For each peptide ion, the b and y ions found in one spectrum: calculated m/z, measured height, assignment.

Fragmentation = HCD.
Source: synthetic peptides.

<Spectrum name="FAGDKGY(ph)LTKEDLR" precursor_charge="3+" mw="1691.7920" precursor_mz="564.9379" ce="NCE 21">
<mass>1033.439 773.369 737.851 703.305 660.367 651.826 587.779 581.271 559.268 532.273 330.687 288.203 219.113</mass>
<y>1 4 16 100 1 6 2 2 10 7 1 44 4</y>
<assignment>"b9" "y13 2+" "y12 2+" "b12 2+" "y5" "y10 2+" "y9 2+" "b10 2+" "y8 2+" "y4" "y5 2+" "y2" "b2"</assignment>
</Spectrum>

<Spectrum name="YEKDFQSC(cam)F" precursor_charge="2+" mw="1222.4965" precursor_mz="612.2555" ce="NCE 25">
<mass>1060.440 1058.425 931.398 898.394 811.362 683.304 541.208 536.235 529.716 449.701 421.208 413.149 406.185 326.117 293.113 166.086</mass>
<y>26 39 100 61 75 23 11 13 15 20 4 44 5 84 48 51</y>
<assignment>"y8" "b8" "y7" "b7" "b6" "b5" "y4" "b4" "b8 2+" "b7 2+" "b3" "y3" "b6 2+" "y2" "b2" "y1"</assignment>
</Spectrum>

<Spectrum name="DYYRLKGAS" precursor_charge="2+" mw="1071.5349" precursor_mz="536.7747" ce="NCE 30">
<mass>896.462 839.441 794.452 711.346 631.389 598.262 484.253 479.261 475.287 448.735 420.224 397.730 362.203 279.098 234.108 177.087 106.050</mass>
<y>16 89 62 22 18 30 100 86 9 35 9 18 21 24 10 11 13</y>
<assignment>"b7" "b6" "y7" "b5" "y6" "b4" "b8 2+" "y8 2+" "y5" "b7 2+" "b6 2+" "y7 2+" "y4" "b2" "y3" "y2" "y1"</assignment>
</Spectrum>

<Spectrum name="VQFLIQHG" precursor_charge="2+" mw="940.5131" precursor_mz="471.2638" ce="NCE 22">
<mass>842.452 714.393 567.325 454.241 421.730 375.203 357.700 341.157 228.134 213.098</mass>
<y>4 100 18 15 11 8 5 7 61 7</y>
<assignment>"y7" "y6" "y5" "y4" "y7 2+" "b3" "y6 2+" "y3" "b2" "y2"</assignment>
</Spectrum>

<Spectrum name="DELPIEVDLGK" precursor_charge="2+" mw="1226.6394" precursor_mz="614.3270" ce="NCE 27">
<mass>983.577 870.493 773.440 660.356 531.314 492.292 455.214 435.750 432.245 358.161 317.218 245.077 204.134</mass>
<y>7 100 6 10 4 18 2 69 4 13 4 83 2</y>
<assignment>"y9" "y8" "y7" "y6" "y5" "y9 2+" "b4" "y8 2+" "y4" "b3" "y3" "b2" "y2"</assignment>
</Spectrum>

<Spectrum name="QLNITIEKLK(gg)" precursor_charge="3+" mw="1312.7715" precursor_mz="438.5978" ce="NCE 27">
<mass>958.593 845.509 744.461 631.377 570.325 527.319 502.335 469.277 423.258 374.240 372.734 356.193 261.156 242.150</mass>
<y>10 71 42 100 16 6 20 30 10 18 13 18 13 54</y>
<assignment>"y7" "y6" "y5" "y4" "b5" "b9 2+" "y3" "b4" "y6 2+" "y2" "y5 2+" "b3" "y1" "b2"</assignment>
</Spectrum>

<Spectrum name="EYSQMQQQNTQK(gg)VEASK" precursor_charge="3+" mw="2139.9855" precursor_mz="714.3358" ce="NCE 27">
<mass>1374.697 1246.639 1118.580 1006.479 1004.537 924.947 903.489 895.361 881.431 817.402 775.431 751.882 687.852 639.244 623.823 559.794 533.293 508.204 502.772 452.248 434.225 388.219 380.145 305.182 293.113 234.145 147.113</mass>
<y>9 16 29 4 25 96 18 4 12 100 35 42 30 5 16 13 38 6 17 6 51 5 4 36 22 26 19</y>
<assignment>"y11" "y10" "y9" "y16 2+" "y8" "y15 2+" "y7" "b7" "y14 2+" "y13 2+" "y6" "y12 2+" "y11 2+" "b5" "y10 2+" "y9 2+" "y5" "b4" "y8 2+" "y7 2+" "y4" "y6 2+" "b3" "y3" "b2" "y2" "y1"</assignment>
</Spectrum>

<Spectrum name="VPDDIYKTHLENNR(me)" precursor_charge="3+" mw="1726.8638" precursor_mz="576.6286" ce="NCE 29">
<mass>897.454 814.905 796.406 766.379 708.865 659.347 651.352 594.810 546.263 513.278 449.230 417.220 398.707 312.155 197.128</mass>
<y>14 90 10 100 48 17 17 31 17 10 7 7 10 3 7</y>
<assignment>"y7" "y13 2+" "y6" "y12 2+" "y11 2+" "y5" "y10 2+" "y9 2+" "y4" "y8 2+" "y7 2+" "y3" "y6 2+" "b3" "b2"</assignment>
</Spectrum>

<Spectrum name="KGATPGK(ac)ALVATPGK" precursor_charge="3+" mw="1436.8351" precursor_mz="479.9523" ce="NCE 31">
<mass>866.509 756.461 753.425 685.424 682.388 572.340 540.824 512.283 473.272 455.261 433.758 402.235 377.216 358.208 341.698 301.187 286.674 204.134 186.124 147.113</mass>
<y>25 19 65 25 34 53 3 4 39 21 4 23 18 15 28 100 1 10 2 6</y>
<assignment>"b9" "y8" "b8" "y7" "b7" "y6" "y11 2+" "b6" "y5" "b5" "b9 2+" "y4" "b8 2+" "b4" "b7 2+" "y3" "y6 2+" "y2" "b2" "y1"</assignment>
</Spectrum>

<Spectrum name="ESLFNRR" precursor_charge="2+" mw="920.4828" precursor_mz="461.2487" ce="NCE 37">
<mass>792.448 747.378 705.415 592.331 445.263 396.727 353.211 331.220 330.166 296.669 217.082 175.119</mass>
<y>3 17 5 15 10 63 22 3 7 13 33 100</y>
<assignment>"y6" "b6" "y5" "y4" "y3" "y6 2+" "y5 2+" "y2" "b3" "y4 2+" "b2" "y1"</assignment>
</Spectrum>

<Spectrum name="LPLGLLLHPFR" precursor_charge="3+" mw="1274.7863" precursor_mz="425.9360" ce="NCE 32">
<mass>1065.657 952.573 895.551 782.467 669.383 607.418 581.858 556.299 533.332 494.334 476.790 448.279 419.240 391.737 381.250 335.195 322.187 278.653 211.144 210.124 175.119</mass>
<y>6 25 3 25 40 9 6 61 28 16 39 7 100 15 14 8 5 20 21 8 16</y>
<assignment>"y9" "y8" "y7" "y6" "y5" "b6" "y10 2+" "y4" "y9 2+" "b5" "y8 2+" "y7 2+" "y3" "y6 2+" "b4" "y5 2+" "y2" "y4 2+" "b2" "y3 2+" "y1"</assignment>
</Spectrum>

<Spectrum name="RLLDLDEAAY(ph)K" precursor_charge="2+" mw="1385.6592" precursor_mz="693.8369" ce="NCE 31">
<mass>1240.561 1230.565 1117.481 1004.397 997.531 926.494 889.370 855.457 776.286 726.414 661.259 611.388 532.217 498.303 463.751 461.180 428.232 390.142 383.277 270.192 147.113</mass>
<y>35 3 6 7 100 57 40 53 7 68 32 14 30 60 13 45 9 100 10 10 47</y>
<assignment>"b10" "y10" "y9" "y8" "b9" "b8" "y7" "b7" "y6" "b6" "y5" "b5" "y4" "b4" "b8 2+" "y3" "b7 2+" "y2" "b3" "b2" "y1"</assignment>
</Spectrum>